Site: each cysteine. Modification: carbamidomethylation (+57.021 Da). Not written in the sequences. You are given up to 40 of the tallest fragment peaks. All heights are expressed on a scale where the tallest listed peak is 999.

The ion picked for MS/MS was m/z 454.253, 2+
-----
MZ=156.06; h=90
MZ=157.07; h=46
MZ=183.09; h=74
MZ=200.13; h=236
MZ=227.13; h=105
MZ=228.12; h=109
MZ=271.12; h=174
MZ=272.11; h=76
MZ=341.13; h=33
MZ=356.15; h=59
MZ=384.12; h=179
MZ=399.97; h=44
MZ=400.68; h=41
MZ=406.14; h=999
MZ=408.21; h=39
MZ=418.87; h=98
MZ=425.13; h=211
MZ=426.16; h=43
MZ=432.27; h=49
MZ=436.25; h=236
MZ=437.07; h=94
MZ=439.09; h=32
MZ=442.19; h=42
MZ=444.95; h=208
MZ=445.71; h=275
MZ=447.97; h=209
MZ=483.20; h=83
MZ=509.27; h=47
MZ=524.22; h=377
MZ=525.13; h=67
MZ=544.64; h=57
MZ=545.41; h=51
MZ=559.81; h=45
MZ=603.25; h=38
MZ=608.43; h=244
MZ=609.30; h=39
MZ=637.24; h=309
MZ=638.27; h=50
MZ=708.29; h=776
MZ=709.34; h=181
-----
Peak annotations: 425.13 [y3]; 524.22 [y4]; 637.24 [y5]; 708.29 [y6]; 418.87 [y7^2+]; 200.13 [b2]; 271.12 [b3]; 384.12 [b4]; 483.20 [b5]; 408.21 [y3-NH3]; 183.09 [b2-NH3]; 356.15 [a4]; 426.16 [y3 isotope]; 525.13 [y4 isotope]; 638.27 [y5 isotope]; 709.34 [y6 isotope]
Proposed sequence: AQAIVSYR
Assignment confidence: high
Mods: none
Formula: C40H66N12O12
Calculated monoisotopic mass: 906.4923 Da
Stretches of unproven order: S6-R8

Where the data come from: organism=Escherichia coli. Sample conditions: method: C18 nanoLC, Orbitrap Fusion Lumos, positive mode, DDA CID. Proteolysis was carried out with trypsin. Which fragmentation method? CID. Fragments were measured at unit resolution, so match them within 0.5 m/z.